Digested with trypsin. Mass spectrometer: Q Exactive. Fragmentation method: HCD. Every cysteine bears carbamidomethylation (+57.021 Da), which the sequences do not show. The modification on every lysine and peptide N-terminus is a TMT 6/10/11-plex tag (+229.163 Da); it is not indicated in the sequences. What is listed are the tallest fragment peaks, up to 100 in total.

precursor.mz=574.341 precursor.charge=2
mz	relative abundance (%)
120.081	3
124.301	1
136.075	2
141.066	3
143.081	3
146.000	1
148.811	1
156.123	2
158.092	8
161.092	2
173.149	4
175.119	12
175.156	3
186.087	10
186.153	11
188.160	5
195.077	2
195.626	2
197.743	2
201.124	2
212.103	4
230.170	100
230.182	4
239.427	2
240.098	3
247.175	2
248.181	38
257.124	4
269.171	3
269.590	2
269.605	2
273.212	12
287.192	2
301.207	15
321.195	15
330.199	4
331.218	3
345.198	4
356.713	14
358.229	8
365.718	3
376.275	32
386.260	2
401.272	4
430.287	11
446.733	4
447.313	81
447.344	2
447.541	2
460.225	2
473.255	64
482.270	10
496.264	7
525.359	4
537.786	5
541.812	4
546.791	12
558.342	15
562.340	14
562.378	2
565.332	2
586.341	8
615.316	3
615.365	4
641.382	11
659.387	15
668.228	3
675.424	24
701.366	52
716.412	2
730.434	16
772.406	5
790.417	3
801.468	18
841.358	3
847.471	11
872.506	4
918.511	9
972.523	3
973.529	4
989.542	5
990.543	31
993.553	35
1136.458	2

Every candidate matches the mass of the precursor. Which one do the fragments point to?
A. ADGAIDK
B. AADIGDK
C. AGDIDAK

(C)
Tally of matched b and y ions: 6 for A, 4 for B and 11 for C.

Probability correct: 0.99
Assignments: whole tag 230.170 | a1 273.212 | b1 301.207 | b2 358.229 | y1 376.275 | y2-NH3 430.287 | y2 447.313 | b3 473.255 | a4 558.342 | y3 562.340 | precursor-H2O++ 565.332 | b4 586.341 | y4 675.424 | b5 701.366 | b6 772.406 | y6 847.471